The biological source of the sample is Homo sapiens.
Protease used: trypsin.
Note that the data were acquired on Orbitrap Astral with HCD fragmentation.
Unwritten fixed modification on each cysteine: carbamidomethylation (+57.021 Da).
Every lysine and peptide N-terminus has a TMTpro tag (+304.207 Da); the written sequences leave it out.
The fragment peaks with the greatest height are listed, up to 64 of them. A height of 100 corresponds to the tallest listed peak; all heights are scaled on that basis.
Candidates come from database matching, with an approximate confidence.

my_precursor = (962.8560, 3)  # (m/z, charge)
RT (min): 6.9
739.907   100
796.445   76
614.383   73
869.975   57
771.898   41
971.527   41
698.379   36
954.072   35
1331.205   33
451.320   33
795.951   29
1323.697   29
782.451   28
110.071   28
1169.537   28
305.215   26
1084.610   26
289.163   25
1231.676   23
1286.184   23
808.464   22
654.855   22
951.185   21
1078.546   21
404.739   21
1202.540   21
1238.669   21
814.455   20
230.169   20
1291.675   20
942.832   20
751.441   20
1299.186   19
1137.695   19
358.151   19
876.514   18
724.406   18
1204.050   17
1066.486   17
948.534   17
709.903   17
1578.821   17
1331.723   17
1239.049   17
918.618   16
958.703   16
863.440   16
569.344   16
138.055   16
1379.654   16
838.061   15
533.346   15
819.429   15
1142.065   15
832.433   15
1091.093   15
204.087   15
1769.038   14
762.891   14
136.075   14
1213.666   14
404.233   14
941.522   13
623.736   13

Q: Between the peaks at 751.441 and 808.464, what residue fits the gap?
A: The gap comes to 57.023. The residue that fits is glycine (G), residue mass 57.021.

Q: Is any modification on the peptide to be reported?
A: Yes, oxidation on M8.

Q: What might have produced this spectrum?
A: TKPSDEEM[+15.9949]LFIYGHYK (confident, 99%)

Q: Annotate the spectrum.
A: y1 451.320 | y2 614.383 | y3 751.441 | y4 808.464 | y4^2 404.739 | y5 971.527 | y6 1084.610 | y7 1231.676 | b5^2 569.344 | b7^2 698.379 | b8^2 771.898 | b8-H2O^2 762.891 | b9-H2O^2 819.429 | precursor-CH4SO^3 941.522 | int. YGH 358.151 | immonium H 110.071 | immonium Y 136.075 | whole tag 305.215

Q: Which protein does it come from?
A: Acyl-CoA-binding protein (DBI, P07108), residues 18 to 33.

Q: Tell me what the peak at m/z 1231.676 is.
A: m/z 1231.676 is labelled y7, which refers to the last 7 residues (FIYGHYK), charge 1+.